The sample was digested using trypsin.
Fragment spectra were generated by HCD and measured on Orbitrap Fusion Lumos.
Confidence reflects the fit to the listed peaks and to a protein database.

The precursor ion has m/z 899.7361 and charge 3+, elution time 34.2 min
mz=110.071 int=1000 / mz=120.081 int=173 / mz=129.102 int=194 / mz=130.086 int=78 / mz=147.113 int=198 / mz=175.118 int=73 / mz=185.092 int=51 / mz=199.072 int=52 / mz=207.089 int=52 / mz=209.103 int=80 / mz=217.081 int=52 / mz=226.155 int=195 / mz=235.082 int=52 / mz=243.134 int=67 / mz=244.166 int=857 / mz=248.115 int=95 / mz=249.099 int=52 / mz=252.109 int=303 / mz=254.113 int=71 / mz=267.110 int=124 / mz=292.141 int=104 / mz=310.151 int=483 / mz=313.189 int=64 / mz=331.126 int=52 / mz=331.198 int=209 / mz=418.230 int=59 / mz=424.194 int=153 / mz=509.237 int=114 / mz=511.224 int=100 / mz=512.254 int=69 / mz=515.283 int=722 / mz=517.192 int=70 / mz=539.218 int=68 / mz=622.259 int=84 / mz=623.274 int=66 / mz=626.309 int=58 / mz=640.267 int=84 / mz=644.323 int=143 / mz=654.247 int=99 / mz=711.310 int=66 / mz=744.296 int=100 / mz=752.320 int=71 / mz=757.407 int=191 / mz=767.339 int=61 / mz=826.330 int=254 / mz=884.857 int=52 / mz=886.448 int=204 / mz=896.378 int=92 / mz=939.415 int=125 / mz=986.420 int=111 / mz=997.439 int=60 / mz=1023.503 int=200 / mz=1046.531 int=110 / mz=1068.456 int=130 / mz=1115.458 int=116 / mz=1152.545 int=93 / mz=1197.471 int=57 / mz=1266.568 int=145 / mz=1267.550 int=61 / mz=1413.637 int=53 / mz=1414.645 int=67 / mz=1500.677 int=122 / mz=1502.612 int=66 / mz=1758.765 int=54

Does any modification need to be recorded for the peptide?
Modifications to report: none.

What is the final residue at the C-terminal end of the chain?
That is lysine (K).

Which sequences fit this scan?
TAHNSEADLEESFNEHELEPSSPK
Chance of being right: 0.99

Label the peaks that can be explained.
| m/z | ion |
|---|---|
| 110.071 | imm. H |
| 244.166 | y2 |
| 515.283 | y5 |
| 310.151 | b3 |
| 252.109 | int HN |
| 826.330 | b8 |
| 331.198 | y3 |
| 886.448 | y8 |
| 1023.503 | y9 |
| 147.113 | y1 |
| 226.155 | y2-18 |
| 129.102 | y1-18 |
| 757.407 | y7 |
| 120.081 | imm. F |
| 424.194 | b4 |
| 644.323 | y6 |
| 1068.456 | b10 |
| 939.415 | b9 |
| 267.110 | int EH |
| 1500.677 | y13 |
| 509.237 | int EHEL |
| 292.141 | b3-18 |
| 511.224 | b5 |
| 1152.545 | y10 |
| 622.259 | b6-18 |
| 640.267 | b6 |
| 209.103 | int AH |
| 130.086 | y1-17 |
| 512.254 | y9^2+ |
| 1414.645 | y12 isotope |
| 243.134 | int LE |
| 711.310 | b7 |
| 313.189 | y3-18 |
| 1267.550 | b23-17^2+ |
| 418.230 | y4 |
| 626.309 | y6-18 |
| 1758.765 | y15 |
| 1413.637 | y12 |
| 217.081 | int SE |
| 249.099 | int EH-18 |
| 331.126 | int NSE |
| 199.072 | int SE-18 |
| 185.092 | int PS |

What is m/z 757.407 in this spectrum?
m/z: 757.407 | Ion: y7 | Description: the last 7 residues (LEPSSPK), charge 1+

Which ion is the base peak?
You are looking at imm. H at m/z 110.071, which corresponds to the immonium ion of histidine.

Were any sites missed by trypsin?
The peptide contains none.

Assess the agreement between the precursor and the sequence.
The calculated m/z is 899.7352, so the error is +1.0 ppm.